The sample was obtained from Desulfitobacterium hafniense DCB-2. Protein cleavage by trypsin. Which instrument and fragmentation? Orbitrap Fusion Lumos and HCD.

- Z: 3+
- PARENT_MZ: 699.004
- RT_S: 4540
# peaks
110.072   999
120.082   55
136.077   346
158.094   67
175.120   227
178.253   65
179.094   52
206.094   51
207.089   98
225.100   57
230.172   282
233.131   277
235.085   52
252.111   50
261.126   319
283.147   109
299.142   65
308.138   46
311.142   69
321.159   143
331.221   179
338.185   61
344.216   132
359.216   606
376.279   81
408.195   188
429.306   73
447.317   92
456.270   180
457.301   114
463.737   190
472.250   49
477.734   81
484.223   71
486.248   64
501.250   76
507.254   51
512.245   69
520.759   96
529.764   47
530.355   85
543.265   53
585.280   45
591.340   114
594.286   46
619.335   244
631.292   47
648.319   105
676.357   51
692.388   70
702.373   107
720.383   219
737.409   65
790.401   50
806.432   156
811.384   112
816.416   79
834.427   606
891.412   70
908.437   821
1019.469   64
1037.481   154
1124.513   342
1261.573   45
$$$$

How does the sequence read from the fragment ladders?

Taking the precursor at m/z 699.004 with its charge of 3+, we get a neutral mass of 2093.990 Da.

y series, read from the C-terminus, starting from water plus a proton (19.018):
y1 175.120: +156.102 = R
y2 338.185: +163.065 = Y
y3 501.250: +163.065 = Y
y4 648.319: +147.069 = F
y5 811.384: +163.065 = Y
y6 908.437: +97.053 = P
y7 1037.481: +129.044 = E
y8 1124.513: +87.032 = S
y9 1261.573: +137.060 = H
Between the last y ion and the whole peptide (MH+): 833.42 = an unresolved gap

We read the b series from the N-terminus, starting from a proton (1.007):
b1 359.216: +358.209 = E with the terminal +229.16
b2 456.270: +97.054 = P
b3 619.335: +163.065 = Y
b4 720.383: +101.048 = T
b5 834.427: +114.044 = N

Answer: the peptide is [TMT6plex]-EPYTNHSEPYFYYR, with calculated mass 2093.969 Da.

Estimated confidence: 99%
Interpreted peaks: 110.072 [immonium H], 120.082 [immonium F], 136.077 [immonium Y], 158.094 [y1-NH3], 175.120 [y1], 207.089 [int(HS-H2O)], 225.100 [int(HS)], 230.172 [tag ion], 233.131 [int(PY-CO)], 252.111 [int(NH)], 261.126 [int(PY)], 283.147 [int(YF-CO)], 311.142 [int(YF)], 321.159 [y2-NH3], 331.221 [a1], 338.185 [y2], 359.216 [b1], 408.195 [int(PYF)], 456.270 [b2], 477.734 [b6-NH3++], 484.223 [y3-NH3], 486.248 [b6++], 501.250 [y3], 520.759 [b7-H2O++], 529.764 [b7++], 585.280 [b8-H2O++], 591.340 [a3], 594.286 [b8++], 619.335 [b3], 631.292 [y9++], 648.319 [y4], 692.388 [a4], 702.373 [b4-H2O], 720.383 [b4], 806.432 [a5], 811.384 [y5], 816.416 [b5-H2O], 834.427 [b5], 891.412 [y6-NH3], 908.437 [y6], 1019.469 [y7-H2O], 1037.481 [y7], 1124.513 [y8], 1261.573 [y9]